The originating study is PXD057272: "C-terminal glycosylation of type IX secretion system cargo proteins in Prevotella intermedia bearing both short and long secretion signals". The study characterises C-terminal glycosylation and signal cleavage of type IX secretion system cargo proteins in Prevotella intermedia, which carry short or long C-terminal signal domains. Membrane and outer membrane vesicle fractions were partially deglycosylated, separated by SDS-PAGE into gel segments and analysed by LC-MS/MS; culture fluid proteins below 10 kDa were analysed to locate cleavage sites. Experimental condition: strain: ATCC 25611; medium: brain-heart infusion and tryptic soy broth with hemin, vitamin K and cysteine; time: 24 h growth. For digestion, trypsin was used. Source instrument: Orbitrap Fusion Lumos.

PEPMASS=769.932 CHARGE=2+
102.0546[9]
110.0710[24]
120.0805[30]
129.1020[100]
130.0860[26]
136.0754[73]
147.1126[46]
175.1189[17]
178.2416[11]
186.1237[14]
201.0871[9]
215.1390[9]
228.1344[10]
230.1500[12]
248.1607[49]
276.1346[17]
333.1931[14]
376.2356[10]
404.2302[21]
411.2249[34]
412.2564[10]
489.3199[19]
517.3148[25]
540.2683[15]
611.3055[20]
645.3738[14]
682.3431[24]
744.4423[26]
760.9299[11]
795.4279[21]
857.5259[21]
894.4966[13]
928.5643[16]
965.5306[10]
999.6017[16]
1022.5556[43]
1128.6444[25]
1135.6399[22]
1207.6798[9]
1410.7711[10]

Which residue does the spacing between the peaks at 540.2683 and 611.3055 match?
gap=71.0372; residue=alanine (A); residue mass=71.0371

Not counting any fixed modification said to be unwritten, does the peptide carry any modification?
No modifications to list.

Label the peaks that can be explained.
147.1126: y1 +K, 248.1607: y2 +T, 411.2249: y3 +Y, 540.2683: y4 +E, 611.3055: y5 +A, 682.3431: y6 +A, 795.4279: y7 +L, 894.4966: y8 +V, 965.5306: y9 +A, 1022.5556: y10 +G, 1135.6399: y11 +L, 1410.7711: y14 +GFA, 186.1237: b2 +KG, 333.1931: b3 +F, 404.2302: b4 +A, 517.3148: b5 +L, 645.3738: b7 +GA, 744.4423: b8 +V, 857.5259: b9 +L, 928.5643: b10 +A, 999.6017: b11 +A, 1128.6444: b12 +E, 129.1020: y1-H2O, 130.0860: y1-NH3, 230.1500: y2-H2O, 376.2356: a4, 489.3199: a5, 760.9299: precursor-H2O²⁺, 201.0871: int. AE, 228.1344: int. GAV, 276.1346: int. GFA, 102.0546: Imm-E, 120.0805: Imm-F, 136.0754: Imm-Y

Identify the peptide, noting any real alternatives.
KGFALGAVLAAEYTK
P(correct): 99%

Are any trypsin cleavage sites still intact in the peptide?
Yes; the enzyme missed 1, after K1.